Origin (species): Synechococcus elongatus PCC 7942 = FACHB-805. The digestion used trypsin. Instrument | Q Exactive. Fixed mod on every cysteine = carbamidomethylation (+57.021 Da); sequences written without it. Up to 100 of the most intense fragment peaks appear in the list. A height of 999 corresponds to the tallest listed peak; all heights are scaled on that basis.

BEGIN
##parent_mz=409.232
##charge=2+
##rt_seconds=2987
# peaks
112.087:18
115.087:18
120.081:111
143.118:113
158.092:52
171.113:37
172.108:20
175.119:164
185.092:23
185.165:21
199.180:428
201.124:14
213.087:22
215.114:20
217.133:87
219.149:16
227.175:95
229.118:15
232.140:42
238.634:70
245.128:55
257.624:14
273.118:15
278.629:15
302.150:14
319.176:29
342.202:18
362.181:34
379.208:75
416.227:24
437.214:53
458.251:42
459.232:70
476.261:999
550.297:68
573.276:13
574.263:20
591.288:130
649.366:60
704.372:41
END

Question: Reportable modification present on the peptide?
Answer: Modifications to report: none.

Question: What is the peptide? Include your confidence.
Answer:
- LLDPFGR, very strong, 99%

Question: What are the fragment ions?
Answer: 476.261 is y4+, 199.180 is a2+, 175.119 is y1+, 591.288 is y5+, 120.081 is F immonium, 227.175 is b2+, 217.133 is int(PF-CO), 379.208 is y3+, 459.232 is y4-NH3+, 238.634 is y4++, 245.128 is int(PF), 158.092 is y1-NH3+, 458.251 is y4-H2O+, 232.140 is y2+, 704.372 is y6+, 362.181 is y3-NH3+, 185.092 is int(DP-CO), 213.087 is int(DP), 215.114 is y2-NH3+, 574.263 is y5-NH3+, 112.087 is R-NH3 immonium, 342.202 is b3+, 229.118 is int(LD), 201.124 is int(LD-CO), 302.150 is int(PFG), 573.276 is y5-H2O+

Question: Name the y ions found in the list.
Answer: y1, y2, y3, y4, y5 and y6.

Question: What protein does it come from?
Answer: Serine aminopeptidase S33 domain-containing protein (Synpcc7942_1647, Q31MP2), residues 128 to 134 (not unique: other genes encoding it, 1).